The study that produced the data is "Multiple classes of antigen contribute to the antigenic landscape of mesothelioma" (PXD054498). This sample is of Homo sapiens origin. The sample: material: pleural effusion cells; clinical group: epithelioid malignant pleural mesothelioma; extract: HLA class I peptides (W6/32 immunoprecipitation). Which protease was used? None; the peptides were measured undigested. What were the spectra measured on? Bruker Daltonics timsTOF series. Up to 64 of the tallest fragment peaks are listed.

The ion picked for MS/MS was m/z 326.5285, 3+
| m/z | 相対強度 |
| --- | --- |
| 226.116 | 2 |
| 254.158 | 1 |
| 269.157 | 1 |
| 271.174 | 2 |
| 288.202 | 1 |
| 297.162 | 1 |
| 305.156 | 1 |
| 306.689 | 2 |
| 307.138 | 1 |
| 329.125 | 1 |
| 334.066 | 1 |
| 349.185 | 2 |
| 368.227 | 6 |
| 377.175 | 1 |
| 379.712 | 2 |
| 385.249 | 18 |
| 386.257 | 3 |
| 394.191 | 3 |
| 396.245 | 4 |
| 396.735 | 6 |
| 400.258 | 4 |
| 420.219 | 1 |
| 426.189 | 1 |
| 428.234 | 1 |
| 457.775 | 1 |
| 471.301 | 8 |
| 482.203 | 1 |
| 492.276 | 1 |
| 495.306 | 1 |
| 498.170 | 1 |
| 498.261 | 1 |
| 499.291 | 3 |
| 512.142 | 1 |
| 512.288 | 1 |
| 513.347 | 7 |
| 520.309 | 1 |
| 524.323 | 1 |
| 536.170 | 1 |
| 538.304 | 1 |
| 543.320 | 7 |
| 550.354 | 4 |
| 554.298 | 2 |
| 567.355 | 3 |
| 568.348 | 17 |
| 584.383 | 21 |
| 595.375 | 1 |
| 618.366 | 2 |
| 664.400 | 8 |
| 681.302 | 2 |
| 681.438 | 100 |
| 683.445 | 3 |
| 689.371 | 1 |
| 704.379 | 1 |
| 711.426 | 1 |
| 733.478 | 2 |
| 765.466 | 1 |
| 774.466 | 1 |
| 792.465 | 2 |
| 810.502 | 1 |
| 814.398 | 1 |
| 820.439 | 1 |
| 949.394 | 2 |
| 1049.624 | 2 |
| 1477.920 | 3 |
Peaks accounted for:
226.116  int. PQ
254.158  int. PR
269.157  a3
271.174  y2-NH3
288.202  y2
368.227  y3-NH3
377.175  b4-NH3
385.249  y3
386.257  y3 13C
396.735  y7-NH3++
513.347  y4
567.355  y5-NH3
584.383  y5
664.400  y6-NH3
681.438  y6
792.465  y7-NH3
Top hit: APQPAKPRL
Chance of being right: 0.90
Modified residues: none | Error: -18.5 ppm | Bond coverage: 5 of 8 | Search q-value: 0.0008 | From protein: Protein deacetylase HDAC6 (HDAC6, Q9UBN7) | Observed mass: 976.564 Da | Residues the ladder does not order: A1-Q3, R8-L9